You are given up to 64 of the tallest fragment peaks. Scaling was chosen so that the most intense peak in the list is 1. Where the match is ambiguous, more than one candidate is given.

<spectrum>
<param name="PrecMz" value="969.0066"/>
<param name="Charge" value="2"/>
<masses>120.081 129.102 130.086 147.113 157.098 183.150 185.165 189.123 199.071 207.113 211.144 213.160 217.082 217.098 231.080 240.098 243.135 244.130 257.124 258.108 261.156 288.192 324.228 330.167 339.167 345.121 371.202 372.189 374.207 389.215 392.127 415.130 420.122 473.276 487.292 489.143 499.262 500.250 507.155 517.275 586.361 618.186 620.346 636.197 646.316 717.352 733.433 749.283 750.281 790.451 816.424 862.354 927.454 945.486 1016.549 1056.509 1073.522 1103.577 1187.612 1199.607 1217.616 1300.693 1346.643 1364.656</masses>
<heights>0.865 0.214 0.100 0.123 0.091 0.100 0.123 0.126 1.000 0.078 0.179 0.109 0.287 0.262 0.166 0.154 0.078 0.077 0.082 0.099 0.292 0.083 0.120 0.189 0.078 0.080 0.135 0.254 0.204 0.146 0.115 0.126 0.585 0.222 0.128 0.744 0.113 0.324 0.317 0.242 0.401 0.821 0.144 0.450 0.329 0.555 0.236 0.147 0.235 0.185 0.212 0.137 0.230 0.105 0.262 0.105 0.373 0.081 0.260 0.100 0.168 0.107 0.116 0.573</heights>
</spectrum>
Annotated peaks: 189.123 -> y2 +GL, 288.192 -> y3 +V, 211.144 -> b2 +IP, 324.228 -> b3 +L, 487.292 -> b4 +Y, 586.361 -> b5 +V, 733.433 -> b6 +F, 790.451 -> b7 +G, 1016.549 -> b9 +PE, 1103.577 -> b10 +S, 1217.616 -> b11 +N, 1364.656 -> b12 +M(ox), 816.424 -> y8-H2O, 1199.607 -> b11-H2O, 1346.643 -> b12-H2O, 183.150 -> a2, 374.207 -> internal PLY, 473.276 -> internal PLYV, 620.346 -> internal PLYVF, 120.081 -> imm. F
Likeliest peptide: IPLYVFGPESNM(ox)TAIVGL
Reliability: 99%
Modifications: oxidation on M12; Chemical formula: C90H141N19O26S; Calculated monoisotopic mass: 1936.0016 Da; Error: -1.5 ppm; Cleavages seen: 12 of 17; Peptide ends: one end was not made by the enzyme; Residues whose order the peaks leave open: I1-P2, P8-E9, T13-I15, G17-L18

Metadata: Organisms in this study: Spodoptera frugiperda and Trichoplusia ni. Conditions of this sample: strain: Sf21; material: cells; extract: tryptic peptides, high pH reversed-phase prefractionated; method: MaxQuant Andromeda peak list, HCD FTMS. Digestion of the proteins employed trypsin. The software merged each recognised isotope cluster into one peak at charge 1.